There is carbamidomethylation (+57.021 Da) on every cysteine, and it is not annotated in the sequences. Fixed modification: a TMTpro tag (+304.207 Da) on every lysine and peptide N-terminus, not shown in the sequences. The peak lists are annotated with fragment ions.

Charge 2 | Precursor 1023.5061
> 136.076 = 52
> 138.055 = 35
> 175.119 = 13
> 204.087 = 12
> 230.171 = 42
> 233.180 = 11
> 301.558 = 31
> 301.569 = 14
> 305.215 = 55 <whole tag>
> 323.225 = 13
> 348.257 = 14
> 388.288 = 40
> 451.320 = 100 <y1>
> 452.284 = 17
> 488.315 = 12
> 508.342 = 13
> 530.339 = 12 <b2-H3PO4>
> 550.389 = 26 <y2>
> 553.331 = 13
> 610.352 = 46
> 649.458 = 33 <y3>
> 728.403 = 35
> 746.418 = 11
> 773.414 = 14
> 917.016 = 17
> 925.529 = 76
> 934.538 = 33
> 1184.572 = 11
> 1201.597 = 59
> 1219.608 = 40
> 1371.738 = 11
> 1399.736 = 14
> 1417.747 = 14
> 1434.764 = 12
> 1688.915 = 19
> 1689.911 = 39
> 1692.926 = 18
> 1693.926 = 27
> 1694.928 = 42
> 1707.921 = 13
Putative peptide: S[+79.9663]RES[+79.9663]LNMDVVK
Match probability: 0.90
Runners-up: none
Elemental formula: C68[13C]14H144N18[15N]4O31P2S; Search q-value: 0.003; Protein's organism: Mus musculus

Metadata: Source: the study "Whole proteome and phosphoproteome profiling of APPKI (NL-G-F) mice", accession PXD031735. Species: Mus musculus. Sample details: material: brain. The protease used was trypsin. The mass spectrometer used was Q Exactive HF, with HCD as the fragmentation method.